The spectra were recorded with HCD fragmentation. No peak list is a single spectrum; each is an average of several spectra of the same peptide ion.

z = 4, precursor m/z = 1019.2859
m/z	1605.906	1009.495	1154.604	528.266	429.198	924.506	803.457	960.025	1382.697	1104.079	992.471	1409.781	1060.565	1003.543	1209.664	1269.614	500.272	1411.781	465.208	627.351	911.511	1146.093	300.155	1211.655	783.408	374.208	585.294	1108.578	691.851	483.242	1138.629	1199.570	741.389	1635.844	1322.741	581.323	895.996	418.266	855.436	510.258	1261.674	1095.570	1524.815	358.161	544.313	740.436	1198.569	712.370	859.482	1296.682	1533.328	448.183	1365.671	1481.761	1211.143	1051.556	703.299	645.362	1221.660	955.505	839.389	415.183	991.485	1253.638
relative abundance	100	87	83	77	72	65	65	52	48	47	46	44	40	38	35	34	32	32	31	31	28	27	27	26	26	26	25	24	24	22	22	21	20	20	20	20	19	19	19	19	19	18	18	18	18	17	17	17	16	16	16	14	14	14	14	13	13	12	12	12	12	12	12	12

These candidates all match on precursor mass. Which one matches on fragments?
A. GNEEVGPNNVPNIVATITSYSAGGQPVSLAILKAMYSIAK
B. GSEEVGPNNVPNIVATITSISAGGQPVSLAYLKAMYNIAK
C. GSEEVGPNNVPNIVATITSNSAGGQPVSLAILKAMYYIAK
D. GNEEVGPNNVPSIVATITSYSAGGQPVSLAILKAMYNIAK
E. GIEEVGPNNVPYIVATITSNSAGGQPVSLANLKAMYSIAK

The peptide is GIEEVGPNNVPYIVATITSNSAGGQPVSLANLKAMYSIAK (E). b and y ions that find a matching peak: 5 for A, 1 for B, 0 for C, 1 for D and 28 for E.

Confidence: 0.99
Marked peaks: {"418.266": "y4", "712.370": "y6", "783.408": "y7", "911.511": "y8", "1138.629": "y10", "1209.664": "y11", "1322.741": "y12", "1409.781": "y13", "1605.906": "y15", "803.457": "y15++", "895.996": "y17++", "924.506": "y18++", "960.025": "y19++", "1003.543": "y20++", "1060.565": "y21++", "1104.079": "y22++", "1154.604": "y23++", "1211.143": "y24++", "1261.674": "y25++", "1533.328": "y30++", "300.155": "b3", "429.198": "b4", "528.266": "b5", "585.294": "b6", "1009.495": "b10", "1269.614": "b12", "1382.697": "b13", "1481.761": "b14", "1051.556": "y21-H2O++", "1095.570": "y22-NH3++", "1146.093": "y23-NH3++", "1524.815": "y30-NH3++", "510.258": "b5-H2O", "991.485": "b10-H2O", "992.471": "b10-NH3", "1365.671": "b13-NH3", "1635.844": "b16-H2O", "500.272": "a5", "358.161": "EEV internal", "374.208": "PYI internal", "415.183": "EEVG internal", "544.313": "PYIVA internal", "645.362": "PYIVAT internal", "1211.655": "y24++ isotope"}